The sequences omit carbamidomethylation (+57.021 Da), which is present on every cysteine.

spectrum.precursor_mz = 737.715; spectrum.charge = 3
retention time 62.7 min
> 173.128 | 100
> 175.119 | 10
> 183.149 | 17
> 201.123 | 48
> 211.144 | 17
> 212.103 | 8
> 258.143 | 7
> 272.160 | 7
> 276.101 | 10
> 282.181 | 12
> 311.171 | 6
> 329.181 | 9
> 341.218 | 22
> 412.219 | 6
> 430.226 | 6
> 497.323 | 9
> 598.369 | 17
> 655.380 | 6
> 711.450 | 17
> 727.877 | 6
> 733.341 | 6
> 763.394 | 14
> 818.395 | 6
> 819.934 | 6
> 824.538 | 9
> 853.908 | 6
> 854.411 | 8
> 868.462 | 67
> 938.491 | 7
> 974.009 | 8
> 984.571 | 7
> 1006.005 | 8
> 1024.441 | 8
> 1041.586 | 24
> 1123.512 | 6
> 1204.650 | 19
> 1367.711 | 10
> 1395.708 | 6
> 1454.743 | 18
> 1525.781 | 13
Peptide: SLAGM[Oxidation]PLASYYGCLLTRPPK
Confidence: 99%
Lower-ranked matches: none
Formula: C99H159N25O28S2 | Theoretical neutral mass: 2210.1228 Da | Explained intensity: 85% | Observed mass: 2210.123 Da | Residues whose order the peaks leave open: S1-L2, P18-K20
Ion assignments: 341.218 [y3], 497.323 [y4], 598.369 [y5], 711.450 [y6], 824.538 [y7], 984.571 [y8], 1041.586 [y9], 1204.650 [y10], 1367.711 [y11], 1454.743 [y12], 727.877 [y12^2+], 1525.781 [y13], 763.394 [y13^2+], 819.934 [y14^2+], 868.462 [y15^2+], 1006.005 [y18^2+], 201.123 [b2], 272.160 [b3], 329.181 [b4], 974.009 [y18-CH4SO^2+], 311.171 [b4-H2O], 412.219 [b5-CH4SO], 173.128 [a2], 183.149 [int. PL-CO], 211.144 [int. PL], 276.101 [int. AGM[Oxidation]], 282.181 [int. PLA]

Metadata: Sample: Moorella thermoacetica ATCC 39073. Sample details: strain: ATCC 39073; material: spores; treatment: sporulation at 55 °C; medium: meat liver agar; extract: total spore protein extract. Digestion was done with trypsin. Fragmentation was carried out by HCD, with Exactive Plus as the instrument.